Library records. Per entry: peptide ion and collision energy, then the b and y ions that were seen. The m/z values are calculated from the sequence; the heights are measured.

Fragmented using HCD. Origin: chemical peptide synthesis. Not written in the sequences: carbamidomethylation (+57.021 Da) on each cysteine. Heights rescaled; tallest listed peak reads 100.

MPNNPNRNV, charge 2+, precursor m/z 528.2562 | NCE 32
118.086 / 2 (y1);
229.101 / 9 (b2);
232.129 / 3 (y2);
300.167 / 4 (y5²⁺);
343.143 / 9 (b3);
357.188 / 2 (y6²⁺);
388.230 / 4 (y3);
412.695 / 3 (b7²⁺);
457.186 / 13 (b4);
462.736 / 84 (y8²⁺);
469.717 / 3 (b8²⁺);
502.273 / 6 (y4);
599.326 / 100 (y5);
713.369 / 51 (y6);
824.383 / 2 (b7);
827.412 / 66 (y7);
924.465 / 51 (y8)

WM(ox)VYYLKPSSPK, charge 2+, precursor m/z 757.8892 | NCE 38
147.113 / 15 (y1);
244.166 / 43 (y2);
331.198 / 18 (y3);
334.122 / 51 (b2);
418.230 / 6 (y4);
433.190 / 16 (b3);
460.266 / 2 (y8²⁺);
515.282 / 100 (y5);
541.798 / 3 (y9²⁺);
596.254 / 2 (b4);
643.377 / 24 (y6);
756.461 / 15 (y7);
919.525 / 17 (y8);
1082.588 / 17 (y9);
1181.656 / 12 (y10)

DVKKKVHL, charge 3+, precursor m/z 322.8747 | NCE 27
132.102 / 46 (y1);
215.103 / 9 (b2);
269.161 / 29 (y2);
312.713 / 17 (y5²⁺);
376.761 / 88 (y6²⁺);
418.261 / 51 (b7²⁺);
426.295 / 100 (y7²⁺);
496.324 / 12 (y4);
624.419 / 28 (y5)

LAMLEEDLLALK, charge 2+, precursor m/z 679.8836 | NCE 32
147.113 / 12 (y1);
185.128 / 76 (b2);
260.197 / 11 (y2);
316.169 / 39 (b3);
331.234 / 26 (y3);
429.253 / 4 (b4);
444.318 / 16 (y4);
522.303 / 3 (y9²⁺);
557.402 / 16 (y5);
587.823 / 3 (y10²⁺);
672.429 / 14 (y6);
801.472 / 44 (y7);
802.365 / 2 (b7);
915.449 / 7 (b8);
930.514 / 100 (y8);
1028.533 / 2 (b9);
1043.598 / 67 (y9);
1174.639 / 36 (y10);
1245.676 / 16 (y11)

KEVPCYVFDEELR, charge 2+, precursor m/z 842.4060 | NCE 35
175.119 / 18 (y1);
258.145 / 19 (b2);
288.203 / 23 (y2);
357.213 / 48 (b3);
417.246 / 9 (y3);
546.288 / 36 (y4);
614.297 / 1 (b5);
661.315 / 8 (y5);
664.303 / 19 (y10²⁺);
713.837 / 3 (y11²⁺);
777.360 / 1 (b6);
808.384 / 25 (y6);
876.428 / 1 (b7);
907.452 / 22 (y7);
1070.515 / 25 (y8);
1230.546 / 17 (y9);
1327.599 / 100 (y10);
1426.667 / 7 (y11);
1555.710 / 2 (y12)

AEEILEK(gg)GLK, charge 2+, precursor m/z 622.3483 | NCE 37
147.113 / 13 (y1);
201.087 / 100 (b2);
260.197 / 3 (y2);
317.218 / 28 (y3);
330.130 / 55 (b3);
401.245 / 2 (y6²⁺);
443.214 / 8 (b4);
556.298 / 1 (b5);
559.356 / 46 (y4);
688.399 / 45 (y5);
801.483 / 79 (y6);
914.567 / 31 (y7);
1043.609 / 28 (y8)

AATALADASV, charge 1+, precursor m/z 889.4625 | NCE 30
244.129 / 26 (b3);
315.166 / 100 (b4);
428.250 / 73 (b5);
499.287 / 34 (b6);
614.314 / 47 (b7);
685.352 / 14 (b8)

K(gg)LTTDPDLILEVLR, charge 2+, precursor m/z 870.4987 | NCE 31
175.119 / 8 (y1);
288.203 / 6 (y2);
356.229 / 47 (b2);
387.271 / 8 (y3);
457.277 / 31 (b3);
516.314 / 8 (y4);
558.325 / 5 (b4);
629.398 / 12 (y5);
673.352 / 33 (b5);
742.482 / 8 (y6);
855.566 / 11 (y7);
1067.646 / 100 (y9);
1111.599 / 8 (b9);
1182.673 / 25 (y10);
1283.721 / 26 (y11);
1384.768 / 64 (y12);
1497.852 / 8 (y13)

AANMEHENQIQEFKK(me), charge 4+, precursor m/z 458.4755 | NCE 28
143.081 / 38 (b2);
161.128 / 15 (y1);
218.650 / 4 (y3²⁺);
257.124 / 5 (b3);
289.223 / 8 (y2);
347.200 / 6 (y5²⁺);
403.742 / 6 (y6²⁺);
436.292 / 20 (y3);
438.898 / 8 (y10³⁺);
467.771 / 1 (y7²⁺);
481.912 / 2 (y11³⁺);
513.209 / 2 (b9²⁺);
524.793 / 4 (y8²⁺);
525.593 / 18 (y12³⁺);
563.607 / 33 (y13³⁺);
565.334 / 41 (y4);
587.286 / 18 (y14³⁺);
589.314 / 7 (y9²⁺);
657.844 / 35 (y10²⁺);
693.393 / 100 (y5);
722.365 / 27 (y11²⁺);
787.885 / 25 (y12²⁺);
806.477 / 22 (y6);
844.907 / 6 (y13²⁺);
934.536 / 2 (y7);
1048.579 / 7 (y8);
1177.621 / 7 (y9)

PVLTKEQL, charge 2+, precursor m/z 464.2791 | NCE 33
132.102 / 13 (y1);
197.128 / 100 (b2);
260.160 / 10 (y2);
310.213 / 16 (b3);
334.703 / 2 (b6²⁺);
389.203 / 7 (y3);
398.732 / 3 (b7²⁺);
411.260 / 10 (b4);
517.298 / 40 (y4);
539.355 / 2 (b5);
618.346 / 61 (y5);
668.398 / 6 (b6);
731.430 / 85 (y6);
796.456 / 2 (b7);
830.498 / 30 (y7)